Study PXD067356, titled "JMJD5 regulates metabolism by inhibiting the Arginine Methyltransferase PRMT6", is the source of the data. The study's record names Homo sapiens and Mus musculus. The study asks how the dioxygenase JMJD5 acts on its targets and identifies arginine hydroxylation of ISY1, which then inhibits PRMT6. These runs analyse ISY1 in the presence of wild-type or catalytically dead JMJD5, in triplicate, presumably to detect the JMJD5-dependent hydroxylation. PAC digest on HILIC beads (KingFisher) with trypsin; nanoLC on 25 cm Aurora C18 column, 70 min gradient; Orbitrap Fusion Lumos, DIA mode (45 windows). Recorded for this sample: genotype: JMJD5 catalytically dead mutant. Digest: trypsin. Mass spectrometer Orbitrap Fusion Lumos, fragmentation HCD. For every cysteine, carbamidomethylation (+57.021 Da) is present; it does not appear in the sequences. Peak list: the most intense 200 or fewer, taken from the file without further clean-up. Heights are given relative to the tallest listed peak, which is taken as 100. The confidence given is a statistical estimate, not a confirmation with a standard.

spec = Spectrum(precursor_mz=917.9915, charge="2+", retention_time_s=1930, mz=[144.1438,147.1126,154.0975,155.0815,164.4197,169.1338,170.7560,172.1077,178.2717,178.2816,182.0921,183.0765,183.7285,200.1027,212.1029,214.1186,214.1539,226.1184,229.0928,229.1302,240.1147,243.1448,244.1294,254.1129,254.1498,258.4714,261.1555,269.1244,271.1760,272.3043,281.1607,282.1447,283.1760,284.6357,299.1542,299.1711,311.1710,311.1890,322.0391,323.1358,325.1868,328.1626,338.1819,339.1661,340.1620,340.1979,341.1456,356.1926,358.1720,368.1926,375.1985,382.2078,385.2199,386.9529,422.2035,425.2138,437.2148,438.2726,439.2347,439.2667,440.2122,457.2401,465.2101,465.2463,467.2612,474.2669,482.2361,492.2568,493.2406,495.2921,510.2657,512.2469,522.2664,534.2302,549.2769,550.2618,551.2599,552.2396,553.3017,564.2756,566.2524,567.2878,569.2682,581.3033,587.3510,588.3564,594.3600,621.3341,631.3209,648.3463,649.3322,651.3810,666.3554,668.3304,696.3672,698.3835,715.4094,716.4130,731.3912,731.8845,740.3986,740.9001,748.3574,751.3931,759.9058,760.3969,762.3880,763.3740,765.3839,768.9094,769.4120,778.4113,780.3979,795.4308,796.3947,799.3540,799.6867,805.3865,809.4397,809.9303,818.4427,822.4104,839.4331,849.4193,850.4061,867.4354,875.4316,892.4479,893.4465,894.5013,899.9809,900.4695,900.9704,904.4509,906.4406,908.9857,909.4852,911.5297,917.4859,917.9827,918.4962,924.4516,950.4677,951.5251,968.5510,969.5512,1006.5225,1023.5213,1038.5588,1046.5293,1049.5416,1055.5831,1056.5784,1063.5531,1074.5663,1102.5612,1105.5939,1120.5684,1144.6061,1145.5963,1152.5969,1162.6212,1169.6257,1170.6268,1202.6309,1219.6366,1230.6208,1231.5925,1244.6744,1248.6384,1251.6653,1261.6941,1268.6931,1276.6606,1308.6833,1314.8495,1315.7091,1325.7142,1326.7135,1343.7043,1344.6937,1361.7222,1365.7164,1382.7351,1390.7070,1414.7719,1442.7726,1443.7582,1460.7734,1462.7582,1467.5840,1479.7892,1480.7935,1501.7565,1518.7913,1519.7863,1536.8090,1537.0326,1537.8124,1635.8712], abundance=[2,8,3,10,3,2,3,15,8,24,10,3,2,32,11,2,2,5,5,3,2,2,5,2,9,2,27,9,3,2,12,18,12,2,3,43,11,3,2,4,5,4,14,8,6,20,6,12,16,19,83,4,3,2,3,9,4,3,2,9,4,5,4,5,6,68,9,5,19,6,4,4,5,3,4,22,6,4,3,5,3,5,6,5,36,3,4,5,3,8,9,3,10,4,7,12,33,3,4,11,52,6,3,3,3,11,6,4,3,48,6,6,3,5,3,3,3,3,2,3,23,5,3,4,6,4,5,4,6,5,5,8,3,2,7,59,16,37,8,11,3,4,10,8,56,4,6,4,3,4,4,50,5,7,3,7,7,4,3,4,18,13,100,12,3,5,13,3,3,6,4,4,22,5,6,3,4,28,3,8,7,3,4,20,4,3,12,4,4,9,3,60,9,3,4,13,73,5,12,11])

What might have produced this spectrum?
QAVGPGGVNSGPVQIVNNK (confident, 99%)

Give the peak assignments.
m/z 1169.63: y11
m/z 375.20: y3
m/z 1536.81: y16
m/z 474.27: y4
m/z 1479.79: y15
m/z 908.99: precursor-H2O++
m/z 968.55: y9
m/z 740.40: y15++
m/z 1055.58: y10
m/z 768.91: y16++
m/z 299.17: b3
m/z 911.53: y8
m/z 587.35: y5
m/z 715.41: y6
m/z 200.10: b2
m/z 1325.71: y13
m/z 261.16: y2
m/z 818.44: y17++
m/z 550.26: b7-NH3
m/z 1268.69: y12
m/z 1382.74: y14
m/z 493.24: b6-NH3
m/z 1152.60: y11-NH3
m/z 282.14: b3-NH3
m/z 358.17: y3-NH3
m/z 909.49: precursor-H2O++ iso1
m/z 172.11: a2
m/z 338.18: b4-H2O
m/z 1519.79: y16-NH3
m/z 1230.62: b14-H2O
m/z 1537.81: y16 iso1
m/z 356.19: b4
m/z 698.38: y6-NH3
m/z 281.16: b3-H2O
m/z 1170.63: y11 iso1
m/z 1442.77: b16-H2O
m/z 311.17: int VGPG
m/z 1635.87: y17
m/z 731.88: y15-NH3++
m/z 760.40: y16-NH3++
m/z 212.10: int GPG
m/z 182.09: b2-H2O
m/z 155.08: int GP
m/z 666.36: b8
m/z 254.15: int VGP
m/z 269.12: int GPGG
m/z 1480.79: y15 iso1
m/z 649.33: b8-NH3
m/z 1462.76: y15-NH3
m/z 425.21: int PGGVN
m/z 147.11: y1
m/z 648.35: b8-H2O
m/z 1343.70: b15-H2O
m/z 339.17: b4-NH3
m/z 951.53: y9-NH3
m/z 1102.56: b13-H2O
m/z 906.44: b11-H2O
m/z 1248.64: b14
m/z 1308.68: y13-NH3
m/z 551.26: b7-NH3 iso1
m/z 740.90: y15++ iso1
m/z 762.39: b9-H2O
m/z 850.41: b10-NH3
m/z 769.41: y16++ iso1
m/z 244.13: y2-NH3
m/z 325.19: int PVQ
m/z 567.29: b7
m/z 1056.58: y10 iso1
m/z 492.26: b6-H2O
m/z 457.24: y4-NH3
m/z 894.50: y8-NH3
m/z 229.09: int NN
m/z 924.45: b11
m/z 1518.79: y16-H2O
m/z 512.25: int PGGVNS
m/z 1251.67: y12-NH3
m/z 867.44: b10
m/z 382.21: int GPVQ
m/z 1120.57: b13
m/z 510.27: b6
m/z 763.37: b9-NH3
m/z 549.28: b7-H2O
m/z 1443.76: b16-NH3
m/z 1460.77: b16
m/z 969.55: y9 iso1
m/z 849.42: b10-H2O
m/z 1365.72: y14-NH3
m/z 731.39: y15-H2O++
m/z 328.16: int VNN
m/z 780.40: b9
m/z 438.27: int PVQI
m/z 1361.72: b15
m/z 1038.56: y10-NH3
m/z 183.08: b2-NH3
m/z 759.91: y16-H2O++
m/z 588.36: y5 iso1
m/z 651.38: int PVQIVN
m/z 716.41: y6 iso1
m/z 809.93: y17-NH3++
m/z 1326.71: y13 iso1
m/z 271.18: a3
m/z 839.43: a10
m/z 214.12: int VN
m/z 809.44: y17-H2O++
m/z 243.14: y2-H2O

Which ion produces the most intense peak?
The ion observed at m/z 1169.6257 is y11. It represents the last 11 residues (NSGPVQIVNNK), charge 1+.

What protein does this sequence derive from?
Prostate tumor-overexpressed gene 1 protein (PTOV1, Q86YD1, Homo sapiens), residues 238 to 256.

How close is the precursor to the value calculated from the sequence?
Against the calculated m/z of 917.9921, the error is -0.7 ppm.

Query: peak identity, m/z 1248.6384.
The peak at m/z 1248.6384 is the ion b14, which here means the first 14 residues (QAVGPGGVNSGPVQ), charge 1+.